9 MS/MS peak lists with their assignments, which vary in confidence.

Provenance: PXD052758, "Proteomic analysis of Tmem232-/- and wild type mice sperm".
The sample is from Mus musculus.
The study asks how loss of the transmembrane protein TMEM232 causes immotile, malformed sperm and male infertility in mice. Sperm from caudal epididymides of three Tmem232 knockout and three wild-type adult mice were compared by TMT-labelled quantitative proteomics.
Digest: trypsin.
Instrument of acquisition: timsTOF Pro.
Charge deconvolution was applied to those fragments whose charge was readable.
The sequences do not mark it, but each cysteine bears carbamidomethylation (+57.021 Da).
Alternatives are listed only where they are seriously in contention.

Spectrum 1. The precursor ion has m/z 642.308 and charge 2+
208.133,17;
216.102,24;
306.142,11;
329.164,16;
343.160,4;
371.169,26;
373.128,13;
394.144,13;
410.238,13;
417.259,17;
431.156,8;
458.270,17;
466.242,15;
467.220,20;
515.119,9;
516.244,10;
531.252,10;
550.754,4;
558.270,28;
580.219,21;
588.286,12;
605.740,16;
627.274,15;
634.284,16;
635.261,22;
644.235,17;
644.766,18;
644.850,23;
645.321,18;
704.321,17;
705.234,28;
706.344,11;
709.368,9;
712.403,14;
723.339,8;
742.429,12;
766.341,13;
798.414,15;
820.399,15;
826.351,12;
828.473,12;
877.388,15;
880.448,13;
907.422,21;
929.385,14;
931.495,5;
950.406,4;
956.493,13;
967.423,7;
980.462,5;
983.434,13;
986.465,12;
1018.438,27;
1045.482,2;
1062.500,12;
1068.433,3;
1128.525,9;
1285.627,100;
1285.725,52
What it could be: unidentified

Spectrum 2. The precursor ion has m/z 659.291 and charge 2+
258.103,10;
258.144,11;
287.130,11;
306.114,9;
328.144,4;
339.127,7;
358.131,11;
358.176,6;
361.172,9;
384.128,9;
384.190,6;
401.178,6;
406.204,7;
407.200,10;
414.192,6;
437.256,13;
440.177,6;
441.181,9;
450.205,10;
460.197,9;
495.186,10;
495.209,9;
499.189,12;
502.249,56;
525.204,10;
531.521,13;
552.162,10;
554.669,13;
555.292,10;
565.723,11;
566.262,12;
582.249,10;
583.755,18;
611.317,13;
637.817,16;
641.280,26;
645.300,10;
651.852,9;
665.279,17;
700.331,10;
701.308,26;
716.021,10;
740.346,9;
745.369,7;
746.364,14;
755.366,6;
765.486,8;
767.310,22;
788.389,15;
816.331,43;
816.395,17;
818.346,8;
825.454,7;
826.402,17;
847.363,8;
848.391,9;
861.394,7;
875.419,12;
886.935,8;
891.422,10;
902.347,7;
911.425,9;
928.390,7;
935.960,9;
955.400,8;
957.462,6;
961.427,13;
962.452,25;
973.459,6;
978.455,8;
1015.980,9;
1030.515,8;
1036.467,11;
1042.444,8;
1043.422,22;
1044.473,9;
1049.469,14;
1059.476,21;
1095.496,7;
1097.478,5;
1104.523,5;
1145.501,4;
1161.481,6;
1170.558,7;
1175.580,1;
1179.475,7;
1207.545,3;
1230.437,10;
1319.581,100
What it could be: no confident match

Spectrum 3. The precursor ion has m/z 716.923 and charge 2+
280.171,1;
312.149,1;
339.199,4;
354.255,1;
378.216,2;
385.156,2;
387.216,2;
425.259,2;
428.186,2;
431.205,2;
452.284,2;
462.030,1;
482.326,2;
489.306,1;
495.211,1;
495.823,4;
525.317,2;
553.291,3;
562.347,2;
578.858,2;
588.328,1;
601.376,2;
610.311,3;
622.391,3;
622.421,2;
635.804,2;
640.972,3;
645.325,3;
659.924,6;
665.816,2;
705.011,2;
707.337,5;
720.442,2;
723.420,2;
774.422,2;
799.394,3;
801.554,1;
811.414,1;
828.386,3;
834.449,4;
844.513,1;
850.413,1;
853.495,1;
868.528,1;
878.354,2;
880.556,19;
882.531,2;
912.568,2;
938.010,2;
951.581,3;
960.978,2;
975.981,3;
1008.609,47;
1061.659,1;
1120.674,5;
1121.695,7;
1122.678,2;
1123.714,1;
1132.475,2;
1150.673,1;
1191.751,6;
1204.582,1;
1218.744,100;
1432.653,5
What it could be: none found

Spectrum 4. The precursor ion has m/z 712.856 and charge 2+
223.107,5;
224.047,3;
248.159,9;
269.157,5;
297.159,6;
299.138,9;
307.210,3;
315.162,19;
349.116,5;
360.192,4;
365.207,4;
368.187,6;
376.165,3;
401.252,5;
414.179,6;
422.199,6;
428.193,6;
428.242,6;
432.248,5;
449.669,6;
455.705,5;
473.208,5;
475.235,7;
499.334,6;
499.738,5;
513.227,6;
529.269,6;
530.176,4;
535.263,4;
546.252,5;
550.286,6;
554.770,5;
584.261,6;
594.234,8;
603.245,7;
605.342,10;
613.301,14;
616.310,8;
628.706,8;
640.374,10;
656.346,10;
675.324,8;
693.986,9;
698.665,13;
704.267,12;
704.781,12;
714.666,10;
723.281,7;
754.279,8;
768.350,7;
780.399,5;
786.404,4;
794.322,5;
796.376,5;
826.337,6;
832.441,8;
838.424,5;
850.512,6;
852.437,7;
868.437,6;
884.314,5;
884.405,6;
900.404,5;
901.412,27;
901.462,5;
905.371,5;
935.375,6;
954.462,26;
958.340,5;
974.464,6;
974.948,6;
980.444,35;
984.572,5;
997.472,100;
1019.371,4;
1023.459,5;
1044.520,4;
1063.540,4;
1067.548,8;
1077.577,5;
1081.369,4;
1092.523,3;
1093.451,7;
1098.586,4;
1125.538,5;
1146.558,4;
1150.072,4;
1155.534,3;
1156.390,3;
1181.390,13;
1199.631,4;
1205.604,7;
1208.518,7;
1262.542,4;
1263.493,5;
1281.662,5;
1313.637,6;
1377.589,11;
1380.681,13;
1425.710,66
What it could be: not identified

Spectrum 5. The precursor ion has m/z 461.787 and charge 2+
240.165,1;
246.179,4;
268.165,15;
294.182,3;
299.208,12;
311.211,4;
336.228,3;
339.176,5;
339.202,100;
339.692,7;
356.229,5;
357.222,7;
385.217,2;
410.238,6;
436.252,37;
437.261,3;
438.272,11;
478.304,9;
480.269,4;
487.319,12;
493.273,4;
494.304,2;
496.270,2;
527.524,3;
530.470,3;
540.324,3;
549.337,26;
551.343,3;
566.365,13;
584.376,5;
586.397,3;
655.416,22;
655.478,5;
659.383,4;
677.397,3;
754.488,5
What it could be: unassigned

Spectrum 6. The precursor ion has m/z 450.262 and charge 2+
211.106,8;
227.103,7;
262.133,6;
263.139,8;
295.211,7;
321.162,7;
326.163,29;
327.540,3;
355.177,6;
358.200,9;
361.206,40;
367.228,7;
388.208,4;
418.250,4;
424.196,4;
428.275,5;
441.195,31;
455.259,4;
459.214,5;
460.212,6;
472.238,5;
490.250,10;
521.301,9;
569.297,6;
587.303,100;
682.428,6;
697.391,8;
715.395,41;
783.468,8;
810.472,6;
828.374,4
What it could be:
1. ALKPEVDK (confidence 80%)
Fragment ions:
m/z 227.103: int. PE
m/z 295.211: b3-H2O+
m/z 358.200: y6++
m/z 361.206: y3+
m/z 441.195: int. PEVD
m/z 472.238: y4-H2O+
m/z 490.250: y4+
m/z 521.301: b5-H2O+
m/z 569.297: y5-H2O+
m/z 587.303: y5+
m/z 697.391: y6-H2O+
m/z 715.395: y6+
m/z 810.472: y7-H2O+

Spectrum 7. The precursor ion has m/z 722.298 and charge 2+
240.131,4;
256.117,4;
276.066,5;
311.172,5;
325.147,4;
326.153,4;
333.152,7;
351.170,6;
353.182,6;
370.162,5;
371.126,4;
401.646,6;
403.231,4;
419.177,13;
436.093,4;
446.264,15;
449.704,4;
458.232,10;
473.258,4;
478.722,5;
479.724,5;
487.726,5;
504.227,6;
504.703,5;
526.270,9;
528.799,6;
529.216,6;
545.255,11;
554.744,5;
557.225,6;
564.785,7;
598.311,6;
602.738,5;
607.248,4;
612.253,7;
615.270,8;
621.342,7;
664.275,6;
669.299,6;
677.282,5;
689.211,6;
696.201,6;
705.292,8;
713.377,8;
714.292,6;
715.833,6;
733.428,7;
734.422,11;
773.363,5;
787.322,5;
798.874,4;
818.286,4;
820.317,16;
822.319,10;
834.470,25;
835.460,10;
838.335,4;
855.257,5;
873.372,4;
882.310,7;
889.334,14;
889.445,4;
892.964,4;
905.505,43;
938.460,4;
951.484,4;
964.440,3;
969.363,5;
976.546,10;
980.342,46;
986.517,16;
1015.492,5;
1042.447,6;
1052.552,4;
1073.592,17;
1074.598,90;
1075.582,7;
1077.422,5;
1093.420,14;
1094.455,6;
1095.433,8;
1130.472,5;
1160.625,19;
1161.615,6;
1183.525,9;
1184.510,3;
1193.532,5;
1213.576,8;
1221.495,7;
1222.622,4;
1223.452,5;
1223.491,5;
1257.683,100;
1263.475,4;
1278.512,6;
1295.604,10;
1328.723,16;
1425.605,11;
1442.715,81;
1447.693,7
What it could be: no peptide assigned

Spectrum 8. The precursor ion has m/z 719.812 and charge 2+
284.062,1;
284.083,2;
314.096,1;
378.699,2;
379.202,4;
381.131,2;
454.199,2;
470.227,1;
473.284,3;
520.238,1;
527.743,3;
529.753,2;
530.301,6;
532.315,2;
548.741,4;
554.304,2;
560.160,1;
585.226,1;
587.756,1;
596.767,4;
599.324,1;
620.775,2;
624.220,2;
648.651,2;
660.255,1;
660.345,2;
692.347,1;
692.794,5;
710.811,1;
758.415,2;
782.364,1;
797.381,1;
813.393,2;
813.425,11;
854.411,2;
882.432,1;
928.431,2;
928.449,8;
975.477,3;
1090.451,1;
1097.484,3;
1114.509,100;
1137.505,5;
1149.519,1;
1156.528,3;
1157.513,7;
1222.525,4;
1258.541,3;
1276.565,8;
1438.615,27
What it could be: no peptide assigned

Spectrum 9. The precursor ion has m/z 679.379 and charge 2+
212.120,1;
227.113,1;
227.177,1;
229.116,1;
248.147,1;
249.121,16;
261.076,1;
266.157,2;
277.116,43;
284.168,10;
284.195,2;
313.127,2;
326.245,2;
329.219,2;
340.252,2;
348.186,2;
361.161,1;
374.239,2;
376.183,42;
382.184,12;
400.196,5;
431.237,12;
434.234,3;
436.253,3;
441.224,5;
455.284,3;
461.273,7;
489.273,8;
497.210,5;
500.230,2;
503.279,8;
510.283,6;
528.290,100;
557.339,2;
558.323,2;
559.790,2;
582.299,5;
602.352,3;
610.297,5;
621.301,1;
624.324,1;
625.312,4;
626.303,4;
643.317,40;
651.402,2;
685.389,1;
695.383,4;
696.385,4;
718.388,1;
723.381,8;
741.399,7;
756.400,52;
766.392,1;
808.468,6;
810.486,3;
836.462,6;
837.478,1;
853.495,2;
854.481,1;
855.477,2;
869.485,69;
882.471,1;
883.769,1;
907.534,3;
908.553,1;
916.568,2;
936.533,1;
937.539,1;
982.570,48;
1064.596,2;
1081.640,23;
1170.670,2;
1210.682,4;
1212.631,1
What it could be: unidentified